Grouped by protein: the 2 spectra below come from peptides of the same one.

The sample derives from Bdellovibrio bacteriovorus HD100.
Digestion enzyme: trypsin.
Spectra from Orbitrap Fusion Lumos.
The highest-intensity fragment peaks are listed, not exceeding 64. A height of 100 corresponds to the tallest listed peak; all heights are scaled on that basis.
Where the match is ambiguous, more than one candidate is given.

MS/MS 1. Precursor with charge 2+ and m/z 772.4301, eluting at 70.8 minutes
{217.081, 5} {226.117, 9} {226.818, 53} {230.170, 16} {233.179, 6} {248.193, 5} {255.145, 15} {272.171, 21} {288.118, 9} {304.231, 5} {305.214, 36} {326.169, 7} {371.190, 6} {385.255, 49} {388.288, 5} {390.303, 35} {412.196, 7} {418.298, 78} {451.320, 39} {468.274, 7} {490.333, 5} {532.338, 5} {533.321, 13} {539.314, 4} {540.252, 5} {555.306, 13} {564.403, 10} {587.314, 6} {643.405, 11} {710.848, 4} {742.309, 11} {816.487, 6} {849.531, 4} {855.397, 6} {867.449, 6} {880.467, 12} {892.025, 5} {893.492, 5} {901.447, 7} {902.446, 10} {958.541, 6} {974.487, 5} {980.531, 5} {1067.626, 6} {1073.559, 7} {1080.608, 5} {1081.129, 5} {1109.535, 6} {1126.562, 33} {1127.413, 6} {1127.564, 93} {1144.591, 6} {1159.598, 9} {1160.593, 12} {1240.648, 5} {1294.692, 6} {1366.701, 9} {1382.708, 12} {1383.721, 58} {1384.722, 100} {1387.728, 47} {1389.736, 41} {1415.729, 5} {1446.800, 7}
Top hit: [+304.2071]-LPQWQSDIPR
How sure: confident
Fragment matches: y(2)-NH3+ (255.15); y(2)+ (272.17); tag ion (305.21); internal-DIP (326.17); y(3)+ (385.26); a(1)+ (390.30); internal-PQW (412.20); b(1)+ (418.30); internal-PQWQ (540.25); y(5)+ (587.31); b(3)+ (643.41); y(7)+ (901.45); y(9)-NH3+ (1109.54); y(9)+ (1126.56); b(7)+ (1159.60); b(7)+ isotope (1160.59)

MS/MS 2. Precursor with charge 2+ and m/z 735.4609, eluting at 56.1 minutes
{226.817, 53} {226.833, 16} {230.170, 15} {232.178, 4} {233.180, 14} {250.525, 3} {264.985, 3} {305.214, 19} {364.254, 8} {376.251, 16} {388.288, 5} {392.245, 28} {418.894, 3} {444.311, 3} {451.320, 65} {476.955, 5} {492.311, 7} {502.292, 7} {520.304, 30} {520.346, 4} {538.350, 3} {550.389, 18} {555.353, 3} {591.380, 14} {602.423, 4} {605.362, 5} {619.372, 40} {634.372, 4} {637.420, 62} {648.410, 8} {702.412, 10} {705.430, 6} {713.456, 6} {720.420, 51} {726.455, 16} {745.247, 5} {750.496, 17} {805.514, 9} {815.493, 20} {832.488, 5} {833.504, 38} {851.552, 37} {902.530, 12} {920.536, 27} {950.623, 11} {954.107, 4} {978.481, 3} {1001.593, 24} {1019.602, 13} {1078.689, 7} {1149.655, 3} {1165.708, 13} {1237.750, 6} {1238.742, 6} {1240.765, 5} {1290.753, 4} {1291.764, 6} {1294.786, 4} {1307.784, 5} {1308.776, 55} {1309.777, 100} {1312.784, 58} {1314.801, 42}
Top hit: [+304.2071]-SQVTISVK[+304.2071]
How sure: confident
Fragment matches: tag ion (305.21); a(1)+ (364.25); b(1)+ (392.25); y(1)+ (451.32); a(2)+ (492.31); b(2)-H2O+ (502.29); b(2)+ (520.30); y(2)+ (550.39); a(3)+ (591.38); b(3)+ (619.37); y(3)+ (637.42); b(4)-H2O+ (702.41); b(4)+ (720.42); parent-H2O++ (726.46); y(4)+ (750.50); a(5)+ (805.51); b(5)-H2O+ (815.49); b(5)+ (833.50); y(5)+ (851.55); b(6)-H2O+ (902.53); b(6)+ (920.54); y(6)+ (950.62); b(7)-H2O+ (1001.59); b(7)+ (1019.60)

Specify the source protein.
Putative lipoprotein (Bd0296, Q6MR05).